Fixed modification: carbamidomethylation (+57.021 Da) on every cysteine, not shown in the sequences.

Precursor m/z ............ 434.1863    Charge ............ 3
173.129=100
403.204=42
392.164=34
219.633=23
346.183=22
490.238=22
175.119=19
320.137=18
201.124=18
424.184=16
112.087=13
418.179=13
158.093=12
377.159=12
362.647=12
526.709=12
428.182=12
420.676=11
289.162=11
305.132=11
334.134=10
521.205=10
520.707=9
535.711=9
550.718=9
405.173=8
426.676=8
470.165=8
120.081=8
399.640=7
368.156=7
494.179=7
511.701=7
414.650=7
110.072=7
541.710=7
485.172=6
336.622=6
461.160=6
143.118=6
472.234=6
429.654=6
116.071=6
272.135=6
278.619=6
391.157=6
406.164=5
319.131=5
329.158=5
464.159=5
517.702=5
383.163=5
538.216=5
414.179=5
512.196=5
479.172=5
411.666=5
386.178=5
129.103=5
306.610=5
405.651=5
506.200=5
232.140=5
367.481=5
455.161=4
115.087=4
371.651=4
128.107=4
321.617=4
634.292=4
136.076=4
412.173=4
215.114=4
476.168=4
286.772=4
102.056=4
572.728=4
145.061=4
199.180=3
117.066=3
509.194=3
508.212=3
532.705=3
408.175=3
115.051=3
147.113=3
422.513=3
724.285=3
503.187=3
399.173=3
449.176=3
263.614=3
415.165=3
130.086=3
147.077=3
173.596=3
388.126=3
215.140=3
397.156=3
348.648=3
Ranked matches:
1) SLLEGEGSSGGGGR and a calcium ion in place of two protons (+37.947 Da), position not fixed by the fragments 90%
Taxon: Homo sapiens; Precursor neutral mass: 1299.537 Da
Explained peaks: 175.119 is y_1, 232.140 is y_2, 289.162 is y_3, 346.183 is y_4, 173.596 is y_4++, 403.204 is y_5, 490.238 is y_6, 634.292 is y_8, 494.179 is y_11++, 550.718 is y_12++, 367.481 is y_12+++, 405.173 is y_13+++, 201.124 is b_2, 538.216 is b_5, 724.285 is b_7, 158.093 is y_1-NH3, 215.114 is y_2-NH3, 272.135 is y_3-NH3, 329.158 is y_4-NH3, 386.178 is y_5-NH3, 485.172 is y_11-H2O++, 541.710 is y_12-H2O++, 173.129 is a_2, 428.182 is precursor-H2O+++, 102.056 is imm. E, 112.087 is imm. R-NH3

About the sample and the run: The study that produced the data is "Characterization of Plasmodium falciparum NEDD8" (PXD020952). Taxonomy: Plasmodium falciparum D10. Sample details: strain: D10; material: asexual erythrocytic stage parasites (saponin-isolated); genotype: expressing HA-tagged PfNEDD8; treatment: anti-HA immunoprecipitation; medium: RPMI1640-albumax in human erythrocytes; time: asynchronous culture; extract: anti-HA immunoprecipitate, in-gel trypsin digest. The peptides result from digestion with trypsin. Fragment spectra were generated by HCD and measured on Q Exactive HF.